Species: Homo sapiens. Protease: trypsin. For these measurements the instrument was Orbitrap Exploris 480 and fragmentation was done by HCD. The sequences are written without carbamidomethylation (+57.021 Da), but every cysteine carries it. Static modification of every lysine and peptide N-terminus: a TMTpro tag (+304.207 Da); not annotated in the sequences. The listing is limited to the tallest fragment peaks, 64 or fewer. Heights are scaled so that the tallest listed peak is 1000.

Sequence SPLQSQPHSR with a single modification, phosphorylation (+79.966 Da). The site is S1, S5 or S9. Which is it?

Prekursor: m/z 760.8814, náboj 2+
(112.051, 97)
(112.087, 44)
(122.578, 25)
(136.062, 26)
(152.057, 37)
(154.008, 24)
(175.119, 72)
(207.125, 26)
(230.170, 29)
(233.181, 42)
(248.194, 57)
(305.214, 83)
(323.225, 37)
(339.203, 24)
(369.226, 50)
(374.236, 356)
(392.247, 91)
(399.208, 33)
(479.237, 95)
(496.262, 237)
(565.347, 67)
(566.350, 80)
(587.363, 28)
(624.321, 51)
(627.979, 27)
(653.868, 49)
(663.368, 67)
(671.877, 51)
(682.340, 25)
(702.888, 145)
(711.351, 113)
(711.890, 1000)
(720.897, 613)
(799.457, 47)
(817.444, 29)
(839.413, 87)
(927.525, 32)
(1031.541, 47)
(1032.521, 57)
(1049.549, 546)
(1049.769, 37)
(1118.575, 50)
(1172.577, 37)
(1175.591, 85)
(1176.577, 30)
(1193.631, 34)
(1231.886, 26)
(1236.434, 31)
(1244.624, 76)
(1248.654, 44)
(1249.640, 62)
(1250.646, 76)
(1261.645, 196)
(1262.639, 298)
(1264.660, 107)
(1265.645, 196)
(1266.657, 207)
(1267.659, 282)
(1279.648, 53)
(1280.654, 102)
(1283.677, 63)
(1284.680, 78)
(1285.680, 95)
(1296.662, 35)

Fits S1, not S5: y6 at 711.351, y7 at 839.413 and y9 at 1049.549. y4 at 496.262, y6 at 711.351 and y9 at 1049.549 can be explained by S1 but not by S9. So it is S1: S(+79.97)PLQSQPHSR.

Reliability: 99%
Fragment ions: 175.119 (y1), 399.208 (y3), 496.262 (y4), 624.321 (y5), 711.351 (y6), 839.413 (y7), 1049.549 (y9), 682.340 (b3), 479.237 (y4-NH3), 1031.541 (y9-H2O), 1032.521 (y9-NH3), 799.457 (b5-H3PO4), 927.525 (b6-H3PO4), 1248.654 (b9-H3PO4), 711.890 (precursor-H3PO4++), 339.203 (internal PLQ), 112.087 (R-NH3 immonium), 305.214 (cleaved tag)